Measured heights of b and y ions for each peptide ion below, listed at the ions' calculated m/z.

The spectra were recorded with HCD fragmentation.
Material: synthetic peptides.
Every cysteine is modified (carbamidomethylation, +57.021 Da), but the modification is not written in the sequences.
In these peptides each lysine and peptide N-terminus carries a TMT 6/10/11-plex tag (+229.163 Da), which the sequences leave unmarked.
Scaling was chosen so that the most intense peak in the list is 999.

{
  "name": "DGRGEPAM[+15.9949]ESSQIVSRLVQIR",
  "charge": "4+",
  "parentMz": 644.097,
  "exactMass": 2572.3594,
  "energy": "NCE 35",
  "mzs": [175.12, 279.66, 345.20, 372.70, 456.74, 515.33, 649.90, 693.41, 743.73, 745.84, 757.94, 762.73, 915.50],
  "intensities": [777, 111, 333, 999, 111, 111, 222, 333, 111, 222, 222, 111, 111],
  "ann": ["y1", "b3++", "b1", "b5++", "b7++", "y4", "y11++", "y12++", "y20+++", "b12++", "y13++", "b19+++", "y16++"]
}

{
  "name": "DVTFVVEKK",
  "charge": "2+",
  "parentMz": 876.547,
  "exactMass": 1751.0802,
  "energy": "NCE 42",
  "mzs": [345.20, 376.28, 444.27, 481.33, 545.31, 604.39, 654.92, 688.91, 692.38, 704.45, 733.53, 791.45, 862.58, 890.52, 961.64, 1019.56, 1060.71, 1207.78, 1308.83, 1407.90],
  "intensities": [999, 280, 320, 20, 350, 40, 10, 10, 360, 40, 200, 240, 120, 90, 110, 60, 60, 30, 30, 20],
  "ann": ["b1", "y1", "b2", "y4++", "b3", "y6++", "y7++", "b8++", "b4", "y8++", "y2", "b5", "y3", "b6", "y4", "b7", "y5", "y6", "y7", "y8"]
}

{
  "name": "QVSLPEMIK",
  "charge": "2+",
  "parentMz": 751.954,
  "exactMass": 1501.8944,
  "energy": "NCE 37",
  "mzs": [358.23, 376.28, 423.75, 457.30, 489.36, 544.33, 620.40, 657.41, 749.44, 754.47, 846.50, 883.51, 959.58, 1014.55, 1046.61, 1127.63, 1145.68],
  "intensities": [729, 669, 10, 390, 200, 759, 230, 480, 70, 20, 999, 160, 100, 130, 210, 80, 140],
  "ann": ["b1", "y1", "y5++", "b2", "y2", "b3", "y3", "b4", "y4", "b5", "y5", "b6", "y6", "b7", "y7", "b8", "y8"]
}

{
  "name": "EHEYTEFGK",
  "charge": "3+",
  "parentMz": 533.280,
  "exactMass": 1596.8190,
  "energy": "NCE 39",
  "mzs": [248.64, 290.69, 313.16, 359.21, 376.28, 394.69, 433.30, 445.22, 496.27, 509.74, 580.37, 625.31, 709.41, 788.38, 810.46, 889.43, 973.52, 1018.47],
  "intensities": [250, 50, 719, 280, 260, 240, 999, 100, 729, 60, 709, 629, 280, 100, 170, 30, 30, 20],
  "ann": ["b2++", "y3++", "b3++", "b1", "y1", "b4++", "y2", "b5++", "b2", "b6++", "y3", "b3", "y4", "b4", "y5", "b5", "y6", "b6"]
}

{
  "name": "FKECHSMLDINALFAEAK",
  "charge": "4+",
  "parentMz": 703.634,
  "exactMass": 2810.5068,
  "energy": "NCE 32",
  "mzs": [376.28, 397.73, 416.56, 447.31, 460.24, 497.93, 536.28, 573.97, 576.36, 580.82, 596.99, 611.98, 624.33, 635.66, 647.39, 673.36, 689.85, 746.40, 794.46, 803.91, 860.45, 907.55, 917.47, 952.99, 1009.53],
  "intensities": [330, 30, 10, 500, 20, 40, 380, 170, 519, 30, 20, 999, 40, 949, 519, 40, 50, 60, 330, 310, 110, 40, 180, 370, 120],
  "ann": ["y1", "y5++", "b6+++", "y2", "b7+++", "b8+++", "b9+++", "b10+++", "y3", "b5++", "y14+++", "b11+++", "b6++", "b12+++", "y4", "b13+++", "b7++", "b8++", "y5", "b9++", "b10++", "y6", "b11++", "b12++", "b13++"]
}

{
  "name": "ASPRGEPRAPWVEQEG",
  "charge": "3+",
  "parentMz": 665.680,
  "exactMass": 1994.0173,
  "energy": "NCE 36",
  "mzs": [205.08, 301.21, 321.20, 333.14, 349.71, 388.24, 414.23, 540.81, 576.33, 624.85, 717.89, 767.43, 804.40, 827.46, 831.95, 844.38, 895.98, 1168.57, 1354.64],
  "intensities": [80, 140, 330, 80, 60, 250, 999, 260, 60, 60, 120, 110, 50, 110, 220, 50, 50, 270, 40],
  "ann": ["y2", "b1", "b4++", "y3", "b5++", "b2", "b6++", "b8++", "b9++", "b10++", "b11++", "b12++", "y14++", "b6", "b13++", "y7", "b14++", "y10", "y12"]
}

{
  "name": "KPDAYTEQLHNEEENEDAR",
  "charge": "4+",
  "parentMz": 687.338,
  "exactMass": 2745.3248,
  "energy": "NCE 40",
  "mzs": [175.12, 246.16, 294.22, 361.18, 400.26, 435.78, 490.23, 517.31, 547.97, 567.83, 585.99, 587.43, 604.27, 621.75, 629.00, 632.35, 672.01, 696.38, 715.03, 733.31, 752.92, 799.51, 862.35, 870.54, 943.00, 991.40, 1033.61, 1105.44, 1134.66, 1242.50, 1263.70, 1355.58, 1391.76],
  "intensities": [230, 999, 110, 80, 769, 210, 20, 340, 30, 340, 70, 180, 130, 40, 40, 699, 40, 809, 10, 130, 150, 70, 160, 30, 10, 160, 40, 300, 20, 100, 60, 20, 20],
  "ann": ["y1", "y2", "b1++", "y3", "b3++", "b4++", "y4", "b5++", "b10+++", "b6++", "b11+++", "b1", "y5", "y10++", "b12+++", "b7++", "b13+++", "b8++", "b14+++", "y6", "b9++", "b3", "y7", "b4", "b12++", "y8", "b5", "y9", "b6", "y10", "b7", "y11", "b8"]
}

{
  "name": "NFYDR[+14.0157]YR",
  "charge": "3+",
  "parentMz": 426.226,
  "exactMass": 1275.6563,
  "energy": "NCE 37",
  "mzs": [175.12, 254.65, 312.17, 338.18, 344.21, 393.70, 467.23, 470.25, 491.28, 508.30, 623.33, 654.34, 769.37, 786.39],
  "intensities": [569, 889, 70, 380, 999, 70, 190, 100, 729, 50, 90, 70, 250, 50],
  "ann": ["y1", "y3++", "y4++", "y2", "b1", "y5++", "y6++", "b5++", "b2", "y3", "y4", "b3", "b4", "y5"]
}

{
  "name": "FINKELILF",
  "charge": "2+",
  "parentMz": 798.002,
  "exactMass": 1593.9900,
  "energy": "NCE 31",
  "mzs": [279.17, 377.24, 481.32, 490.32, 545.84, 602.38, 604.37, 658.92, 715.46, 991.64, 1090.67, 1105.68, 1203.75, 1218.77, 1316.83],
  "intensities": [20, 60, 30, 40, 290, 649, 20, 999, 619, 20, 30, 50, 30, 60, 20],
  "ann": ["y2", "b1", "b4++", "b2", "b5++", "b6++", "b3", "b7++", "b8++", "y6", "b5", "y7", "b6", "y8", "b7"]
}

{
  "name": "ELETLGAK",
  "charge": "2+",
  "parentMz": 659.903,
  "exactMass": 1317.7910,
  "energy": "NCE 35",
  "mzs": [359.21, 376.28, 447.31, 472.30, 504.33, 601.34, 617.42, 702.39, 718.47, 815.47, 847.51, 872.49, 943.53, 960.59],
  "intensities": [999, 559, 250, 450, 919, 719, 350, 519, 519, 310, 240, 250, 170, 260],
  "ann": ["b1", "y1", "y2", "b2", "y3", "b3", "y4", "b4", "y5", "b5", "y6", "b6", "b7", "y7"]
}

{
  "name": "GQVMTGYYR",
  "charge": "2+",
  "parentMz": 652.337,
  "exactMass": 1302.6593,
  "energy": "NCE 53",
  "mzs": [175.12, 287.19, 338.18, 415.25, 501.25, 514.32, 558.27, 645.36, 659.31, 746.41, 803.43],
  "intensities": [529, 400, 60, 999, 20, 480, 40, 150, 20, 50, 30],
  "ann": ["y1", "b1", "y2", "b2", "y3", "b3", "y4", "b4", "y5", "b5", "b6"]
}

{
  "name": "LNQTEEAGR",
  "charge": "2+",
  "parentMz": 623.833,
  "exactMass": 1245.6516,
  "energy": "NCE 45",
  "mzs": [175.12, 232.14, 303.18, 343.25, 432.22, 457.30, 561.26, 585.36, 662.31, 686.40, 815.45, 904.41, 944.49],
  "intensities": [999, 130, 500, 290, 410, 290, 70, 250, 70, 140, 150, 300, 90],
  "ann": ["y1", "y2", "y3", "b1", "y4", "b2", "y5", "b3", "y6", "b4", "b5", "y8", "b6"]
}

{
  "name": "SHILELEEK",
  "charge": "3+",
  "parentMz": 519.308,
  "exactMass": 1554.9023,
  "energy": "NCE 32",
  "mzs": [227.63, 284.18, 317.20, 340.72, 374.23, 376.28, 405.24, 454.26, 461.78, 505.32, 526.30, 567.35, 590.82, 634.36, 680.43, 747.45, 809.47, 876.49, 922.56, 989.57],
  "intensities": [100, 400, 30, 340, 20, 360, 999, 969, 160, 609, 70, 529, 10, 699, 150, 400, 220, 300, 20, 70],
  "ann": ["b2++", "b3++", "b1", "b4++", "y4++", "y1", "b5++", "b2", "b6++", "y2", "b7++", "b3", "b8++", "y3", "b4", "y4", "b5", "y5", "b6", "y6"]
}

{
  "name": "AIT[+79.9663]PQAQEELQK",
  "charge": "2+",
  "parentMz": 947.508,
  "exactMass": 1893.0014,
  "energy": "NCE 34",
  "mzs": [301.21, 376.28, 414.29, 504.33, 617.42, 650.36, 746.46, 875.50, 1003.56, 1074.60, 1202.66, 1299.71],
  "intensities": [999, 769, 589, 410, 280, 50, 220, 170, 140, 210, 50, 859],
  "ann": ["b1", "y1", "b2", "y2", "y3", "y9++", "y4", "y5", "y6", "y7", "y8", "y9"]
}